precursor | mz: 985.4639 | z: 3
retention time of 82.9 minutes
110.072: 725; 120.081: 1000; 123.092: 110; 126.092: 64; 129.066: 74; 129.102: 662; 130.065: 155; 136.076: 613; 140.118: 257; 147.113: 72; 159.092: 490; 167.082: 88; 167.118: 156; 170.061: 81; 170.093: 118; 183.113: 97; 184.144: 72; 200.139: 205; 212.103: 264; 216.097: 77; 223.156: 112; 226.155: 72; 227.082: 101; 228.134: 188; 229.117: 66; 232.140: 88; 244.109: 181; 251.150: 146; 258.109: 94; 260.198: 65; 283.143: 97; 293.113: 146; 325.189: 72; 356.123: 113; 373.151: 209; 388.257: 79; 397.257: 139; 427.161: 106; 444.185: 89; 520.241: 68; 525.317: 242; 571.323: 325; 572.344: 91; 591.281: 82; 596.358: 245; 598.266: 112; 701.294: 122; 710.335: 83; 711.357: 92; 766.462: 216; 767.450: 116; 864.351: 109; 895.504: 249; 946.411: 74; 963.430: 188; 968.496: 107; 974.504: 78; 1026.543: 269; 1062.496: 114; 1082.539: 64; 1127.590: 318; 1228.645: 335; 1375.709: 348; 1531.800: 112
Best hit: WGEAGAEYVVESTGVFTTMEK(mal)AGAHLK (90%)
Formula: C131H196N32O44S; Explained intensity: 46%; Bonds covered: 12 of 26; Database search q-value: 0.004; Neutral mass: 2953.370 Da; Order not fixed by the main ion series: W1-G2, G5-E7, E11-K21, G23-A24
Fragment matches:
110.072: 725 [H immonium]; 120.081: 1000 [F immonium]; 123.092: 110 [?]; 126.092: 64 [?]; 129.066: 74 [?]; 129.102: 662 [y1-H2O]; 130.065: 155 [?]; 136.076: 613 [Y immonium]; 140.118: 257 [?]; 147.113: 72 [y1]; 159.092: 490 [W immonium]; 167.082: 88 [?]; 167.118: 156 [?]; 170.061: 81 [?]; 170.093: 118 [?]; 183.113: 97 [?]; 184.144: 72 [?]; 200.139: 205 [?]; 212.103: 264 [?]; 216.097: 77 [?]; 223.156: 112 [?]; 226.155: 72 [?]; 227.082: 101 [?]; 228.134: 188 [?]; 229.117: 66 [?]; 232.140: 88 [?]; 244.109: 181 [b2]; 251.150: 146 [?]; 258.109: 94 [internal GEA]; 260.198: 65 [y2]; 283.143: 97 [?]; 293.113: 146 [?]; 325.189: 72 [?]; 356.123: 113 [?]; 373.151: 209 [b3]; 388.257: 79 [?]; 397.257: 139 [y3]; 427.161: 106 [?]; 444.185: 89 [b4]; 520.241: 68 [?]; 525.317: 242 [y5]; 571.323: 325 [?]; 572.344: 91 [?]; 591.281: 82 [?]; 596.358: 245 [y6]; 598.266: 112 [?]; 701.294: 122 [b7]; 710.335: 83 [?]; 711.357: 92 [?]; 766.462: 216 [?]; 767.450: 116 [?]; 864.351: 109 [b8]; 895.504: 249 [?]; 946.411: 74 [?]; 963.430: 188 [b9]; 968.496: 107 [?]; 974.504: 78 [?]; 1026.543: 269 [?]; 1062.496: 114 [b10]; 1082.539: 64 [?]; 1127.590: 318 [?]; 1228.645: 335 [?]; 1375.709: 348 [?]; 1531.800: 112 [?]

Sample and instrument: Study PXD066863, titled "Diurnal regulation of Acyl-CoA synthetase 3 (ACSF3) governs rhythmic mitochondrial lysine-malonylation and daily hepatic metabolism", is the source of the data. Sample organism: Mus musculus. Recorded for this sample: material: liver; genotype: Acsf3 knockdown (sh-Acsf3); time: 21 hour; extract: anti-malonyl-lysine antibody enrichment; spike-in: heavy SILAC liver reference mix. Digestion was done with trypsin. Instrument: Orbitrap Exploris 480, HCD.